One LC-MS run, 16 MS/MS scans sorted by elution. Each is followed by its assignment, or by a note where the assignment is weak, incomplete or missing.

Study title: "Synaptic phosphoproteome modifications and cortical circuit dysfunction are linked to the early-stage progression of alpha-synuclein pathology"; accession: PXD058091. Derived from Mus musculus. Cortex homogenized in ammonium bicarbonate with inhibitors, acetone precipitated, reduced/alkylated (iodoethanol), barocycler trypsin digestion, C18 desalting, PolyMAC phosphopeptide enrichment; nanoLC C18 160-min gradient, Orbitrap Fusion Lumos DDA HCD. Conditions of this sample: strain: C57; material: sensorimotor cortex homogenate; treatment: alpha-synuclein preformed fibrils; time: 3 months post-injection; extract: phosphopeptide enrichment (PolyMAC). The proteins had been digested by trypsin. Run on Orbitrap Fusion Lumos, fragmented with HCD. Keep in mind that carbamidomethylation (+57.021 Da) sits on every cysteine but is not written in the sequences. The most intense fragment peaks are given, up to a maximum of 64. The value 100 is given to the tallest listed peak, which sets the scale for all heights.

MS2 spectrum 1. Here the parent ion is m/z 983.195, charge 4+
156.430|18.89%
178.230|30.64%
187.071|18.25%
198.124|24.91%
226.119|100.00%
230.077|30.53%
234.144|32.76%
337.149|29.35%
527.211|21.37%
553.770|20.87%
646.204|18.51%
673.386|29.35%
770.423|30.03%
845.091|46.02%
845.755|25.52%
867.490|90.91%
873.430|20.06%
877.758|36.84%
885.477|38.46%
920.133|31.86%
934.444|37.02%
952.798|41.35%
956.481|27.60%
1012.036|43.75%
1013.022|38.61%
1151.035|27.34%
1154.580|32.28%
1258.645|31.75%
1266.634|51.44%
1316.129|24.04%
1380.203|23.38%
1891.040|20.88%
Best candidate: DGGGENTDEAQPQPQSQS[+79.9663]PSSNKRPSNSTPPPTQLSK at M+1 (0.45) or DGGGENTDEAQPQPQS[+79.9663]QSPSSNKRPSNSTPPPTQLSK at M+1 (0.15) or anything else (0.40)
Neutral mass: 3928.751 Da (M+1 peak)
What each peak is, assuming the first:
867.49,y8
1266.63,y24-H3PO4++
1012.04,y19++
234.14,y2
230.08,b3
673.39,y6
1151.04,y21-NH3++

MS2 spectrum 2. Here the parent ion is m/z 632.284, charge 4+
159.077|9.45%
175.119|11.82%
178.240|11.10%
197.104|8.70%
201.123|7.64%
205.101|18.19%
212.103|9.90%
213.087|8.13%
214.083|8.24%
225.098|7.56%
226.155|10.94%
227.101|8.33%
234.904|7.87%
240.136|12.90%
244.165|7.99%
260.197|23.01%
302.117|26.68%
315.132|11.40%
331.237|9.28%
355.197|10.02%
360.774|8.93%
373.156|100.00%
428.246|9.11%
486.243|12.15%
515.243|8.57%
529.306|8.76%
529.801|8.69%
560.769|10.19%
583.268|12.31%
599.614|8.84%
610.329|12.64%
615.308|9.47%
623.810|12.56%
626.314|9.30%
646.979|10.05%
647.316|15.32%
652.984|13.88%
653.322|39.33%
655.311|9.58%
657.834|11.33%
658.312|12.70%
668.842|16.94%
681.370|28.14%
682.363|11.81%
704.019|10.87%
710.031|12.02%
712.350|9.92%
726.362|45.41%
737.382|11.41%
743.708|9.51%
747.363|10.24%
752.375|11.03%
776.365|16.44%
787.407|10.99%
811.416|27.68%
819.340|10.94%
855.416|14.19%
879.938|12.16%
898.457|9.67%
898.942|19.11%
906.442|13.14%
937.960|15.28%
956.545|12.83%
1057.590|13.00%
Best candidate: S[+79.9663]TSSGETSSGLDADGHFKPSPQPR at M+1 (0.25) or STSS[+79.9663]GETSSGLDADGHFKPSPQPR at M+1 (0.15) or STS[+79.9663]SGETSSGLDADGHFKPSPQPR at M+1 (0.15) or ST[+79.9663]SSGETSSGLDADGHFKPSPQPR at M+1 (0.15) or anything else (0.30)
Neutral mass: 2525.107 Da (M+1 peak)
What each peak is, assuming the first:
726.36,y13++
681.37,y6
811.42,y15++
668.84,y12++
956.55,y8
175.12,y1
898.46,y17++

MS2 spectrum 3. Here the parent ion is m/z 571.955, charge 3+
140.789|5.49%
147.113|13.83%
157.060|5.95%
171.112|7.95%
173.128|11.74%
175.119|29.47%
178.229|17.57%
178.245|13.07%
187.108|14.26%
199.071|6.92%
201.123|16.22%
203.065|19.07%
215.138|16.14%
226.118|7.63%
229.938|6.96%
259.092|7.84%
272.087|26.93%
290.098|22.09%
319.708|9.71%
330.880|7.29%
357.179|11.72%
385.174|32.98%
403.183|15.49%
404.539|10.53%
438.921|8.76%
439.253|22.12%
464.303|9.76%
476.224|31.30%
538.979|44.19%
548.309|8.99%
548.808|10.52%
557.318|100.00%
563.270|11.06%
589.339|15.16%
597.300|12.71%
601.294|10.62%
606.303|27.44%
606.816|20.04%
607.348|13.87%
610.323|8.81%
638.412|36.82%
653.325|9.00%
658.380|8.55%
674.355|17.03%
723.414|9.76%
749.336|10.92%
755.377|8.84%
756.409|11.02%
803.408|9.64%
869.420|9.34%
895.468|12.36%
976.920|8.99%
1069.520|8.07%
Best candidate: SDSLVPGTHT[+79.9663]PPIRR at M+1 (0.45) or SDSLVPGT[+79.9663]HTPPIRR at M+1 (0.40) or anything else (0.15)
Neutral mass: 1712.843 Da (M+1 peak)
What each peak is, assuming the first:
557.32,y10-H3PO4++
638.41,y5
385.17,b4-H2O
175.12,y1
606.30,y10++
272.09,b3-H2O
290.10,b3
203.07,b2
403.18,b4
597.30,y10-H2O++
319.71,y5++

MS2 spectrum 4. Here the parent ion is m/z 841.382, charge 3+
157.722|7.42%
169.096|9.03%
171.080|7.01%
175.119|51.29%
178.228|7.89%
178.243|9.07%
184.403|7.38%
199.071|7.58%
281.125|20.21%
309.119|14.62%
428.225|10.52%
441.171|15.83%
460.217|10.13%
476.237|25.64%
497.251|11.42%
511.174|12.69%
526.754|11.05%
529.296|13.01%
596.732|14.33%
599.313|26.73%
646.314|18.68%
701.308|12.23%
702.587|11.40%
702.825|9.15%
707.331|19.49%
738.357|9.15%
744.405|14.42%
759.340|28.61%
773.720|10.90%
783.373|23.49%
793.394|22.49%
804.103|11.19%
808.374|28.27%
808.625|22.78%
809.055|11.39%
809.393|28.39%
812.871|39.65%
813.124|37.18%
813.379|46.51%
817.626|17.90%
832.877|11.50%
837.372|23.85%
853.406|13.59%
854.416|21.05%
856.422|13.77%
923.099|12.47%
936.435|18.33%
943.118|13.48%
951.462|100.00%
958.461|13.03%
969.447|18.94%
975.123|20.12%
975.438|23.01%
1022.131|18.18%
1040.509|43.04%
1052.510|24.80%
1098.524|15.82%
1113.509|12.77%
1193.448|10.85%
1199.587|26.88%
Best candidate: SSPRS[+79.9663]PTNSSEIFTPAHEENVR (0.75) or anything else (0.25)
Neutral mass: 2521.124 Da
What each peak is:
951.46,y8
175.12,y1
809.39,b8-H3PO4
1199.59,y10
476.24,y8++
1052.51,y9
837.37,y7-NH3
783.37,y6
854.42,y7
646.31,y5
596.73,b11-H2O++
497.25,b5-H3PO4
526.75,y9++
1193.45,b11-NH3
428.23,b4

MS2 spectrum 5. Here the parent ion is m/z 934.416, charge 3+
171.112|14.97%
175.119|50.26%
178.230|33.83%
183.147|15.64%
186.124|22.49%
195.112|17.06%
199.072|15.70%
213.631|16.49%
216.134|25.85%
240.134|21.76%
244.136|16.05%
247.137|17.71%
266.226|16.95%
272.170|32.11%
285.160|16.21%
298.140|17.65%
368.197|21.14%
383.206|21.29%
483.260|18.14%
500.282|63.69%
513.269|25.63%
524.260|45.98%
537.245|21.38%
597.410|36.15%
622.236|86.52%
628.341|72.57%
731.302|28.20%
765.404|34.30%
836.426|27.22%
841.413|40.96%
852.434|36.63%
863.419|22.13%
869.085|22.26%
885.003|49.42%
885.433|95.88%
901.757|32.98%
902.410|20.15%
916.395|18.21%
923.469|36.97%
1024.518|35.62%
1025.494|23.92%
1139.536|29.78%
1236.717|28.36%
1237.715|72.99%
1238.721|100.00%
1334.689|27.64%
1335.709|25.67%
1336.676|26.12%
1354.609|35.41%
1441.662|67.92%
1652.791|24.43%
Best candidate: SRS[+79.9663]QT[+79.9663]PLSTAAVSSQDTASHGAPLDR at M+1 (0.50) or S[+79.9663]RSQT[+79.9663]PLSTAAVSSQDTASHGAPLDR at M+1 (0.20) or S[+79.9663]RS[+79.9663]QTPLSTAAVSSQDTASHGAPLDR at M+1 (0.10) or anything else (0.20)
Neutral mass: 2800.226 Da (M+1 peak)
What each peak is, assuming the first:
622.24,b5-H3PO4
628.34,y6
1441.66,y14
500.28,y4
175.12,y1
923.47,y9
852.43,y8
1024.52,y10
765.40,y7
1139.54,y11
383.21,y7++
483.26,y4-NH3
244.14,b2

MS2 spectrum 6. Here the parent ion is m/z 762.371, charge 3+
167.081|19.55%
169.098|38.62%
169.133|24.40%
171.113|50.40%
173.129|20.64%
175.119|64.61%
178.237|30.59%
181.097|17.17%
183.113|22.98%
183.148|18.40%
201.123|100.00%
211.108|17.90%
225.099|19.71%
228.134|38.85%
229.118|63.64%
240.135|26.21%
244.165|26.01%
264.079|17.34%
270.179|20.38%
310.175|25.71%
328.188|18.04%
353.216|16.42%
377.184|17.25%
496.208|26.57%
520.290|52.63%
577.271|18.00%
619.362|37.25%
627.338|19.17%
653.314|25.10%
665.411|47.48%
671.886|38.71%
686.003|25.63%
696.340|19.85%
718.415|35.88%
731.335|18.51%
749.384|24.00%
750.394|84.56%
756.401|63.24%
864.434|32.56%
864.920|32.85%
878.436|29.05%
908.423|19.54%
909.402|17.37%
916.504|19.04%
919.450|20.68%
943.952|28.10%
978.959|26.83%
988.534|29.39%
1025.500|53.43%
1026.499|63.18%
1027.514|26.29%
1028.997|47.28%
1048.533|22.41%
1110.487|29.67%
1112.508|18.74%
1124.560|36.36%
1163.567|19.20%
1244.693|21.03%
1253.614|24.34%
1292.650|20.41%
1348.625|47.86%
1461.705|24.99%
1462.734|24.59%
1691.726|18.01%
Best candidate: none found
Neutral mass: 2284.091 Da

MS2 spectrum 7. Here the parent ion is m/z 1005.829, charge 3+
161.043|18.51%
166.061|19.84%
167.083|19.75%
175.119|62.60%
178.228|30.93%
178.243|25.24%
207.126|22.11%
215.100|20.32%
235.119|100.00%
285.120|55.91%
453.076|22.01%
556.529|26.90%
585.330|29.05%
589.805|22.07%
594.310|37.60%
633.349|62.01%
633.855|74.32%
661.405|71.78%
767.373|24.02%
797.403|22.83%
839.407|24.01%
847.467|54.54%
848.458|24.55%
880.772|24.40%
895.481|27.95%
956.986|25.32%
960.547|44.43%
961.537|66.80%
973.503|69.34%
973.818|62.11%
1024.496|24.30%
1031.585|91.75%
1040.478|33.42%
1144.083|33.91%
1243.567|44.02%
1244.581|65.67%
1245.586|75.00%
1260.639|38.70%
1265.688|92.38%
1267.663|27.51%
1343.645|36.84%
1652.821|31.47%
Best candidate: S[+79.9663]QSLPHSATVTLSGTSDPHALADSALSKR at M+1 (0.60) or SQS[+79.9663]LPHSATVTLSGTSDPHALADSALSKR at M+1 (0.10) or SQSLPHS[+79.9663]ATVTLSGTSDPHALADSALSKR at M+1 (0.05) or anything else (0.25)
Neutral mass: 3014.465 Da (M+1 peak)
What each peak is, assuming the first:
1265.69,y12
1031.59,y10
633.86,y12++ M+1
661.41,y6
175.12,y1
633.35,y12++
285.12,b3-H3PO4
847.47,y8
960.55,y9

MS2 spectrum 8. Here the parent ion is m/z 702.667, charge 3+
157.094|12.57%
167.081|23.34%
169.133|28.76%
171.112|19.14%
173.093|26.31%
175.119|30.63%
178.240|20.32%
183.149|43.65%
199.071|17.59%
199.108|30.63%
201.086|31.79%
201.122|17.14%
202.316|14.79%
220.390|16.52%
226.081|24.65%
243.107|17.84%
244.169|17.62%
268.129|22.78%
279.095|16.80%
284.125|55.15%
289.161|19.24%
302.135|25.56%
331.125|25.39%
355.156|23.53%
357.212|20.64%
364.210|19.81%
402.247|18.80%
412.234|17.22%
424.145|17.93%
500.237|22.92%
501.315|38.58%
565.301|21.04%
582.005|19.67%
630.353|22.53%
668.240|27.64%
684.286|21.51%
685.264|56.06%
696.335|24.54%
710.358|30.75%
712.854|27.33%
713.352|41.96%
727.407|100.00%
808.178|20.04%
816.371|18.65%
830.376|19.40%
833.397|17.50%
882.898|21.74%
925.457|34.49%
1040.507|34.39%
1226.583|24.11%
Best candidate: AETAPLPTSVDDT[+79.9663]PEVLNR at M+1 (0.95)
Neutral mass: 2104.979 Da (M+1 peak)
What each peak is:
727.41,y6
284.13,b3-H2O
713.35,y13-H3PO4++ M+1
501.32,y4
925.46,y8-H3PO4
1040.51,y9-H3PO4
201.09,b2
175.12,y1
199.11,int PT
712.85,y13-H3PO4++
173.09,a2
302.14,b3
696.34,parent-H2O+++
1226.58,y11-H3PO4
355.16,b4-H2O
500.24,int PTSVD
630.35,y5
565.30,b6-H2O
364.21,y6++
289.16,y2
171.11,int PT-CO
402.25,y3

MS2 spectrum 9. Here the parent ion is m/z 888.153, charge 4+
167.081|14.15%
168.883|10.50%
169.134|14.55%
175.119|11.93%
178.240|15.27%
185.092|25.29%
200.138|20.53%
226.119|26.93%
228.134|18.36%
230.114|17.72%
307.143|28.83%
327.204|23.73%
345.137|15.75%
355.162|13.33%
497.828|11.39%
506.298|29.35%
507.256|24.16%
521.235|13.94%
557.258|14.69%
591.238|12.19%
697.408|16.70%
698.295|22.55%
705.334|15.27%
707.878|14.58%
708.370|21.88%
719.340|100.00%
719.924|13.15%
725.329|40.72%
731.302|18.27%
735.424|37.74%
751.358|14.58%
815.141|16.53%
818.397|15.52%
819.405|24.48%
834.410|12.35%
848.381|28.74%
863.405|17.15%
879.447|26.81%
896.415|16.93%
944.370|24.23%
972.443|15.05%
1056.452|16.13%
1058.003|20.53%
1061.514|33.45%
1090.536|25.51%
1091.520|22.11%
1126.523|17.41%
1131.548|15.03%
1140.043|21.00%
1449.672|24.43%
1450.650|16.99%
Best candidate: TQDQQEYYVTT[+79.9663]PGAEVEDPQKATAVPDSLCK at M+1 (0.35) or TQDQQEY[+79.9663]YVTTPGAEVEDPQKATAVPDSLCK at M+1 (0.25) or TQDQQEYY[+79.9663]VTTPGAEVEDPQKATAVPDSLCK at M+1 (0.20) or TQDQQEYYVT[+79.9663]TPGAEVEDPQKATAVPDSLCK at M+1 (0.10)
Neutral mass: 3548.583 Da (M+1 peak)
What each peak is, assuming the first:
719.34,y6
1061.51,y10
307.14,y2
226.12,int PGA
879.45,y16++
819.41,y7 M+1
507.26,y4
230.11,b2
863.41,parent-H3PO4++++
345.14,b3
818.40,y7
707.88,y13++
355.16,int PGAE

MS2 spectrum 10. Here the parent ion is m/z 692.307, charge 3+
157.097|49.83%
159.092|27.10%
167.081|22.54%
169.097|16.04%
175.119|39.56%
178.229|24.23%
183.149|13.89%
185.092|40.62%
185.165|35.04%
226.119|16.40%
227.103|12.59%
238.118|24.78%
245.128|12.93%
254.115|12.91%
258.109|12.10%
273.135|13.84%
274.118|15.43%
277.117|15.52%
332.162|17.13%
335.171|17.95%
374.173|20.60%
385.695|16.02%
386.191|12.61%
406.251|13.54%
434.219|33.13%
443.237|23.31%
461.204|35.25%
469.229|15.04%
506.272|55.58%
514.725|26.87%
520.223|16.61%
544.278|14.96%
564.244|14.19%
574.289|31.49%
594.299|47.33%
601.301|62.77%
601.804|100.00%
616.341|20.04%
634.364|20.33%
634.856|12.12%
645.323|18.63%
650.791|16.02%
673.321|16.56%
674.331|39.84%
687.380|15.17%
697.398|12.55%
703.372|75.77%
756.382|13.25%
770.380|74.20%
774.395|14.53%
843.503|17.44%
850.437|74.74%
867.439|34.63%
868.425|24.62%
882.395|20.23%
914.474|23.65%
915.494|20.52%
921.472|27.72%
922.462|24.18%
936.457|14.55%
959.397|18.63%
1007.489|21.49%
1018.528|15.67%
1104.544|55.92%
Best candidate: ETRNSWDS[+79.9663]PAFSNDVIR at M+1 (0.80) or ETRN[+0.9840]SWDS[+79.9663]PAFSNDVIR (0.10) or ETRNS[+79.9663]WDSPAFSNDVIR at M+1 (0.05)
Neutral mass: 2073.899 Da (M+1 peak)
What each peak is, assuming the first:
703.37,y6
850.44,y7
175.12,y1
921.47,y8
159.09,W immonium
616.34,y5
1018.53,y9
544.28,y10-H3PO4++

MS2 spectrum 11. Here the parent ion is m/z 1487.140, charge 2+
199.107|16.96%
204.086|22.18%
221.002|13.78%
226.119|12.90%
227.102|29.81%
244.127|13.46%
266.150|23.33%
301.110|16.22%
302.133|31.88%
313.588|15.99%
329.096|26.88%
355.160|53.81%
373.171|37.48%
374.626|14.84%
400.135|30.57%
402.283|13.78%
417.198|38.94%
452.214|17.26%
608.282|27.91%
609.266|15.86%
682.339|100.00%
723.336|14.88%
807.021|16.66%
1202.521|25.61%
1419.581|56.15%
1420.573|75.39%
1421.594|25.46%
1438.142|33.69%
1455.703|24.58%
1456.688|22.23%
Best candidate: SDVAVPLTLHGYSDPGSEES[+79.9663]GADCSVSR at M+1 (0.40) or SDVAVPLTLHGYSDPGS[+79.9663]EESGADCSVSR at M+1 (0.15) or anything else (0.45)
Neutral mass: 2972.265 Da (M+1 peak)
What each peak is, assuming the first:
1420.57,y14-H3PO4 M+1
1419.58,y14-H3PO4
355.16,b4-H2O
373.17,b4
302.13,b3
608.28,y5
1455.70,b14

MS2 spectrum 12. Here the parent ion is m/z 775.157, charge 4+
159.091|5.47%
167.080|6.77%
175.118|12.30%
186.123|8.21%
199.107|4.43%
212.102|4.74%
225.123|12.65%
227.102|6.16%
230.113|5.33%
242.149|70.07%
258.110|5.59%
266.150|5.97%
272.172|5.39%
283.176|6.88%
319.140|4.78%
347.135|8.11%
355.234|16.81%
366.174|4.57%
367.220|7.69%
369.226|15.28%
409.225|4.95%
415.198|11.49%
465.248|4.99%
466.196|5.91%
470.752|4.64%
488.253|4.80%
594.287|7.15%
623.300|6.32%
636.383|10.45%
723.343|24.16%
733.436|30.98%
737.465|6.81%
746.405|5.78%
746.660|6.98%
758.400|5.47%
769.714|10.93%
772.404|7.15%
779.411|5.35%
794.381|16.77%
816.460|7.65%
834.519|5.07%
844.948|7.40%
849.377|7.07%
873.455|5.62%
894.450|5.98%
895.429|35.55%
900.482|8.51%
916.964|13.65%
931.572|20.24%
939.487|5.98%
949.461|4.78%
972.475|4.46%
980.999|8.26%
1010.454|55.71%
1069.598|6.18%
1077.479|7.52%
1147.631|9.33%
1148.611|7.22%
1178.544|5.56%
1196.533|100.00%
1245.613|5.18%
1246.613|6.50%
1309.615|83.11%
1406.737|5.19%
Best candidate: PGKPGVGDVSRPFS[+79.9663]PPIHSSSPPPIAPLAR (0.45) or PGKPGVGDVSRPFSPPIHSSS[+79.9663]PPPIAPLAR (0.20) or PGKPGVGDVSRPFSPPIHS[+79.9663]SSPPPIAPLAR (0.10) or PGKPGVGDVSRPFSPPIHSS[+79.9663]SPPPIAPLAR (0.10) or anything else (0.15)
Neutral mass: 3096.599 Da
What each peak is, assuming the first:
931.57,y9
175.12,y1
1147.63,b12
283.18,b3
737.47,y7
266.15,b3-NH3
779.41,b16-H3PO4++
834.52,y8

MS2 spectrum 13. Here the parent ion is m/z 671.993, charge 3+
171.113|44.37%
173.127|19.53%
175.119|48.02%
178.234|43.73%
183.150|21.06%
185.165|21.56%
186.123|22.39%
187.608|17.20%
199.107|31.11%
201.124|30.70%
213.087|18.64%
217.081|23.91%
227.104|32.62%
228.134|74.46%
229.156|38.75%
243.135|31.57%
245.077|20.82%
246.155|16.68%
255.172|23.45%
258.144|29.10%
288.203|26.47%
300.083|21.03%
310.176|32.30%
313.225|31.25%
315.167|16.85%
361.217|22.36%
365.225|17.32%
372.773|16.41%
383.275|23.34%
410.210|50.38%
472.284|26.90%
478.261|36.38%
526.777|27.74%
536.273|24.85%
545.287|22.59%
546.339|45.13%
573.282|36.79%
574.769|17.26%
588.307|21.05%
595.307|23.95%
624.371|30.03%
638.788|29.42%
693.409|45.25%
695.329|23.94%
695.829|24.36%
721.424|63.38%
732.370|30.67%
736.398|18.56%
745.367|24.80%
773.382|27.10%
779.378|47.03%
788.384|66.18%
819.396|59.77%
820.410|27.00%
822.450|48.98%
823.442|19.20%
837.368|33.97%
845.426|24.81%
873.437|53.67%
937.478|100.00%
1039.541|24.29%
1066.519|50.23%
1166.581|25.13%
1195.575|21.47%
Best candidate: RLIYFEDEQ[+0.9840]PPTLS[+79.9663]PK (0.60) or RLIYFEDEQPPTLS[+79.9663]PK at M+1 (0.30)
Neutral mass: 2012.957 Da
What each peak is, assuming the first:
937.48,b7
721.42,y7-H3PO4
819.40,y7
410.21,y7++
1066.52,b8
822.45,b6
693.41,b5
546.34,b4
624.37,y6-H3PO4
695.83,b11++ M+1
695.33,b11++
383.28,b3
361.22,y7-H3PO4++
1195.58,b9

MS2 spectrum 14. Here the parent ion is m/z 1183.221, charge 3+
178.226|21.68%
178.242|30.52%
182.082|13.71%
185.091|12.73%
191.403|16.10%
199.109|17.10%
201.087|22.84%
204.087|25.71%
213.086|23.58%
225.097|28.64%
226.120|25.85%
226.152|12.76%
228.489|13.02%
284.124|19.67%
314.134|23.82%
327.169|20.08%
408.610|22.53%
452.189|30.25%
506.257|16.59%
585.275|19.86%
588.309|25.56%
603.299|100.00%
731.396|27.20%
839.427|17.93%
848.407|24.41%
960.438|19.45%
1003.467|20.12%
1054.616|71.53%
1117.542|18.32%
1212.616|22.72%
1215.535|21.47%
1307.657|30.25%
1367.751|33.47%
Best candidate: HSGTS[+79.9663]PQASPALLTEEGS[+79.9663]PTAPTDPILKPEETK at M+1 (0.35) or HSGTSPQAS[+79.9663]PALLTEEGS[+79.9663]PTAPTDPILKPEETK at M+1 (0.20) or HSGTS[+79.9663]PQAS[+79.9663]PALLTEEGSPTAPTDPILKPEETK at M+1 (0.05) or HSGTS[+79.9663]PQASPALLTEEGSPT[+79.9663]APTDPILKPEETK at M+1 (0.05) or anything else (0.35)
Neutral mass: 3546.641 Da (M+1 peak)
What each peak is, assuming the first:
603.30,y5
1054.62,y9
1367.75,y12
452.19,b5-H3PO4
1307.66,y24++
225.10,b2
731.40,y6
226.12,int PQ
314.13,int PTD
213.09,int DP
1003.47,b11-H3PO4
327.17,int ASPA
199.11,int PT
185.09,int SP

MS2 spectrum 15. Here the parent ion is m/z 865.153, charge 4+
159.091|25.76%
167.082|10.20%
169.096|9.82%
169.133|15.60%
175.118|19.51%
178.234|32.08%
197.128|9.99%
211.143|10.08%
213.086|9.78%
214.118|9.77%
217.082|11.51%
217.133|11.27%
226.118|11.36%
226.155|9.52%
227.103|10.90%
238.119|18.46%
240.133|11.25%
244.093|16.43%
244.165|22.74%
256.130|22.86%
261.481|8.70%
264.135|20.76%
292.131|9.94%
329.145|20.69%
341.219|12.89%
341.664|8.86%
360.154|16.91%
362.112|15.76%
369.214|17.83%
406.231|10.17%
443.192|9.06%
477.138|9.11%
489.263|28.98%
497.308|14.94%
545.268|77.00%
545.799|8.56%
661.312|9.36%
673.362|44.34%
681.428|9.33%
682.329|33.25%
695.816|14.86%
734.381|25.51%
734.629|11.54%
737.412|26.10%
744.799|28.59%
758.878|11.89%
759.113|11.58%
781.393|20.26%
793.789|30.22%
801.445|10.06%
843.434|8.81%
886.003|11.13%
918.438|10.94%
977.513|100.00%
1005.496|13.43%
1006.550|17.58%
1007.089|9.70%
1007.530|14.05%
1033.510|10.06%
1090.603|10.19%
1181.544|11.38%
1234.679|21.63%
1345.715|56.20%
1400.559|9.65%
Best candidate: AAADPFDTS[+79.9663]S[+79.9663]GS[+79.9663]VQLIAIKPSALPVVHPASDR (0.30) or AAADPFDT[+79.9663]S[+79.9663]SGS[+79.9663]VQLIAIKPSALPVVHPASDR (0.20) or AAADPFDT[+79.9663]SS[+79.9663]GS[+79.9663]VQLIAIKPSALPVVHPASDR (0.20) or AAADPFDT[+79.9663]S[+79.9663]S[+79.9663]GSVQLIAIKPSALPVVHPASDR (0.15) or anything else (0.15)
Neutral mass: 3456.583 Da
What each peak is, assuming the first:
977.51,y9
545.27,y5
1345.72,y13
673.36,y13++
682.33,y6
489.26,y9++
737.41,y14++
256.13,int PSA
264.14,y5-H2O++
329.15,b4
781.39,y7
175.12,y1
238.12,int PSA-H2O
369.21,int PSAL
360.15,y3-NH3
169.13,int PV-CO
341.22,int VQL
217.08,int DT
886.00,y17++
1090.60,y10
211.14,int LP
197.13,int PV
169.10,int PA
213.09,int DP
214.12,b3
226.16,int KP
341.66,y6++
545.80,y10++

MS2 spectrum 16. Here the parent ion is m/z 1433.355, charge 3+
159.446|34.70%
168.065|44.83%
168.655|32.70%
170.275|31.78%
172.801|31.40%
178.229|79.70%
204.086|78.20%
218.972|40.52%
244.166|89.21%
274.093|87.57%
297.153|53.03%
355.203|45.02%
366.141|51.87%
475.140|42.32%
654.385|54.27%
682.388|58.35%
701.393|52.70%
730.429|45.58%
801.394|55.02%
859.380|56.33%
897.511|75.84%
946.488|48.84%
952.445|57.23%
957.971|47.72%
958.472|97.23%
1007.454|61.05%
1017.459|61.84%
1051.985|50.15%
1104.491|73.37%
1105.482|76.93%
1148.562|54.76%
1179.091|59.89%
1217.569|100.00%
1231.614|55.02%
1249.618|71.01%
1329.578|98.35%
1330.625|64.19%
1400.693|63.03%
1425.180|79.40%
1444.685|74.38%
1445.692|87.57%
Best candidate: LRTES[+79.9663]IEEHATPNSAPAQWPGVSSLINLLSSAQDEDQPK at M+2 (0.35) or LRTESIEEHAT[+79.9663]PNSAPAQWPGVSSLINLLSSAQDEDQPK at M+2 (0.25) or LRT[+79.9663]ESIEEHATPNSAPAQWPGVSSLINLLSSAQDEDQPK at M+2 (0.15) or LRTESIEEHATPNS[+79.9663]APAQWPGVSSLINLLSSAQDEDQPK at M+2 (0.10) or anything else (0.15)
Neutral mass: 4297.043 Da (M+2 peak)
What each peak is, assuming the first:
1217.57,y11
1329.58,b11-H2O
958.47,b18-H3PO4++ M+1
244.17,y2
1445.69,y13 M+1
1444.69,y13
1104.49,y10
1249.62,b11-H3PO4
1330.63,y12
1017.46,y9
682.39,b6-H3PO4
859.38,y7
1148.56,b10-H3PO4
957.97,b18-H3PO4++
355.20,y3-NH3